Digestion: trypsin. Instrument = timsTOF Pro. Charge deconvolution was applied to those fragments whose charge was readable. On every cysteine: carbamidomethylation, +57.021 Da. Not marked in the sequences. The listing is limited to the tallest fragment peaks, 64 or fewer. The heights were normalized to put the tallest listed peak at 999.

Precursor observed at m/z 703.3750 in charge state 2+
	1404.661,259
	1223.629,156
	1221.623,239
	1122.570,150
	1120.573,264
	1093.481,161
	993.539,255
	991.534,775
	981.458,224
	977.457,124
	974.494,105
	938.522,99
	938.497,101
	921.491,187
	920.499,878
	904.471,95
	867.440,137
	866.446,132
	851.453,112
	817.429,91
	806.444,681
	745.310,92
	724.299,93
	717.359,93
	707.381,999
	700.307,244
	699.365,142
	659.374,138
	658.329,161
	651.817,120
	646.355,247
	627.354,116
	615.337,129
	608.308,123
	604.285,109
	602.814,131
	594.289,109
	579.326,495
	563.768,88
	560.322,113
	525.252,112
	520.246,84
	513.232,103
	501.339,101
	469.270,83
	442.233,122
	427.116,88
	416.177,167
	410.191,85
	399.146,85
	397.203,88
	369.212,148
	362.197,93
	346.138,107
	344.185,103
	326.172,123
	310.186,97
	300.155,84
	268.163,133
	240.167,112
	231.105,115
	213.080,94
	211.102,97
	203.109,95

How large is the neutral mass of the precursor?
M = (m/z − 1.00728) × 2 = 1404.735 Da.

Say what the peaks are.
579.33 y5, 707.38 y6, 806.44 y7, 920.50 y8, 991.53 y9, 1120.57 y10, 1221.62 y11, 699.37 b7, 974.49 y9-17, 268.16 b3-18, 397.20 b4-18, 416.18 internal TEAN

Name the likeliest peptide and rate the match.
1) ALTEANVQYAAVR (almost certain, 99%)

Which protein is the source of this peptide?
Tyrosine-protein phosphatase non-receptor type 23 (Ptpn23, Q6PB44), residues 631 to 643.

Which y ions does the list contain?
y5, y6, y7, y8, y9, y10 and y11.

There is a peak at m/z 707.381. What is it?
That's y6 at m/z 707.381, in other words the last 6 residues (QYAAVR), charge 1+.

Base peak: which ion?
The m/z 707.381 peak is y6, meaning the last 6 residues (QYAAVR), charge 1+.